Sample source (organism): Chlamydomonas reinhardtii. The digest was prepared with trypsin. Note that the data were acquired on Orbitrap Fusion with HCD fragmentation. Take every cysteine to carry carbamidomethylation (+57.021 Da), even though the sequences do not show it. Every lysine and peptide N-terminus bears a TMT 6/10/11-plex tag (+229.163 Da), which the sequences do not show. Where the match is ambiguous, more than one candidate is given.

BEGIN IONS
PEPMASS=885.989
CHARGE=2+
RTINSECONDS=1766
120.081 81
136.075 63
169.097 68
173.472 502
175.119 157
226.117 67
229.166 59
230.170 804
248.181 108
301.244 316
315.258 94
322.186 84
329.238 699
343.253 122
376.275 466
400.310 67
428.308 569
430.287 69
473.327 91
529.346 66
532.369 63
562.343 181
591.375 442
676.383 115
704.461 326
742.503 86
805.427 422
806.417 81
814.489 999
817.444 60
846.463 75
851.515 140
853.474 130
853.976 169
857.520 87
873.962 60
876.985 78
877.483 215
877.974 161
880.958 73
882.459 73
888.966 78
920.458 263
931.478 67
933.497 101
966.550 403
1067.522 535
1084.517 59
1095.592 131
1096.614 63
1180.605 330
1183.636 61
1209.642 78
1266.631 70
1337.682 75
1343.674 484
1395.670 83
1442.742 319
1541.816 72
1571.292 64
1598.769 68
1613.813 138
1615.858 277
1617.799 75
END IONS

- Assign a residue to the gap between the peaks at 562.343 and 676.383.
  They sit 114.040 apart, and that matches asparagine (N) (residue mass 114.043).

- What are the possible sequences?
  VVYLFDENGEK
ID confidence: 0.99

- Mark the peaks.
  [(120.081, "imm(F)"), (136.075, "imm(Y)"), (230.170, "cleaved tag"), (301.244, "a1"), (329.238, "b1"), (376.275, "y1"), (400.310, "a2"), (428.308, "b2"), (562.343, "y3"), (591.375, "b3"), (676.383, "y4"), (704.461, "b4"), (805.427, "y5"), (851.515, "b5"), (876.985, "precursor-H2O²⁺"), (877.483, "precursor-NH3²⁺"), (920.458, "y6"), (966.550, "b6"), (1067.522, "y7"), (1095.592, "b7"), (1180.605, "y8"), (1209.642, "b8"), (1343.674, "y9"), (1442.742, "y10")]